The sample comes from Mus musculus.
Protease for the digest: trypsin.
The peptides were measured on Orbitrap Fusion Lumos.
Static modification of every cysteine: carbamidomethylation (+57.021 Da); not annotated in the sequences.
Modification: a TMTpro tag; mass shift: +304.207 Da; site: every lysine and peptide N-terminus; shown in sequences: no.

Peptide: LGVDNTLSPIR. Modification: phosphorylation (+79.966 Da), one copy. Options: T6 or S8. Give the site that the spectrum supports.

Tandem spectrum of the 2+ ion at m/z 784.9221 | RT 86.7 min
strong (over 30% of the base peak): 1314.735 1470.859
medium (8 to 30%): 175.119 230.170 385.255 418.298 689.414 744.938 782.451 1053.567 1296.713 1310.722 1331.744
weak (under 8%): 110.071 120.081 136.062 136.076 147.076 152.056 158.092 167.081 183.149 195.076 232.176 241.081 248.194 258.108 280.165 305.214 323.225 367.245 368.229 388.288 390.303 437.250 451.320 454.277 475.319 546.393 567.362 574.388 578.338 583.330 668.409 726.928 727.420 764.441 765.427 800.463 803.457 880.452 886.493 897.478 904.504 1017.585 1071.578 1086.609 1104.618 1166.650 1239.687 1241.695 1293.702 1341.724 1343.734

When tested against b6 at 904.504 and b7 at 1017.585, the placement at S8 holds and the placement at T6 does not. The site is S8, and the peptide is written LGVDNTLS[+79.9663]PIR.

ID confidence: 99%
Peak annotations:
782.451,y7-H3PO4
385.255,y3
418.298,b1
175.119,y1
689.414,b4
1053.567,y10-H3PO4
1086.609,b8-H3PO4
305.214,tag ion
390.303,a1
803.457,b5
454.277,y4-H3PO4
368.229,y3-NH3
475.319,b2
574.388,b3
904.504,b6
567.362,y5-H3PO4
897.478,y8-H3PO4
886.493,b6-H2O
546.393,a3
668.409,y6-H3PO4
1017.585,b7
158.092,y1-NH3
367.245,y3-H2O